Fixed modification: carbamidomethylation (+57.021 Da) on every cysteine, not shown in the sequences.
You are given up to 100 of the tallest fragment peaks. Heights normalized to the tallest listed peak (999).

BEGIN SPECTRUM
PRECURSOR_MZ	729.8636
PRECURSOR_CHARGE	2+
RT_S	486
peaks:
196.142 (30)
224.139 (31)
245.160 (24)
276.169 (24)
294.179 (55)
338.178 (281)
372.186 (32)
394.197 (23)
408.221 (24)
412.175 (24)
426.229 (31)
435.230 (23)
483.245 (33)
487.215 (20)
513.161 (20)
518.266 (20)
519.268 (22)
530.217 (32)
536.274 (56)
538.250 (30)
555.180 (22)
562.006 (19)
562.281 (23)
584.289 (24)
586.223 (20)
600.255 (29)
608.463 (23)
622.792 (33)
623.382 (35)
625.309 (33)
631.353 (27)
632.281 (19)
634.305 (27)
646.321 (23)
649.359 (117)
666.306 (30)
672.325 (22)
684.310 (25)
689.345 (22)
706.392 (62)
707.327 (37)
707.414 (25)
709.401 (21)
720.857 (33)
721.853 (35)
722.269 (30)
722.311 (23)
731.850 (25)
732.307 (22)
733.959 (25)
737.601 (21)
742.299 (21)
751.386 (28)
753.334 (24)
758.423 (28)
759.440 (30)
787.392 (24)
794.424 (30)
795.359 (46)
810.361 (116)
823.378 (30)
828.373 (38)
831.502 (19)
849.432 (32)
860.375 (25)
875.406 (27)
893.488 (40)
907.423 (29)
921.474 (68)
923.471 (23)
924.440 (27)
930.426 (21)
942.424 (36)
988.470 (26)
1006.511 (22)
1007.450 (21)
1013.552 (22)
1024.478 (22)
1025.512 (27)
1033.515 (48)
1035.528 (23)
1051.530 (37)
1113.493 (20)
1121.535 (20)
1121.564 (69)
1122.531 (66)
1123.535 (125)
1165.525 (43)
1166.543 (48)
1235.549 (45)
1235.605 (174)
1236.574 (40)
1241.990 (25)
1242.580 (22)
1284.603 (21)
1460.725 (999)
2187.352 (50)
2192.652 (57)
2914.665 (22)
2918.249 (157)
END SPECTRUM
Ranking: unidentified

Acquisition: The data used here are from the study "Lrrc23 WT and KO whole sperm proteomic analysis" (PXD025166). In terms of species, the sample is from Mus musculus. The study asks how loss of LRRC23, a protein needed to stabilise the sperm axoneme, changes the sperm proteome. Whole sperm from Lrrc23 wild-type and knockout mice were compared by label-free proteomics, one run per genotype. Experimental condition: material: sperm; genotype: wild type; extract: urea lysate, trypsin digest. Digestion: trypsin. Analysis was carried out on timsTOF Pro.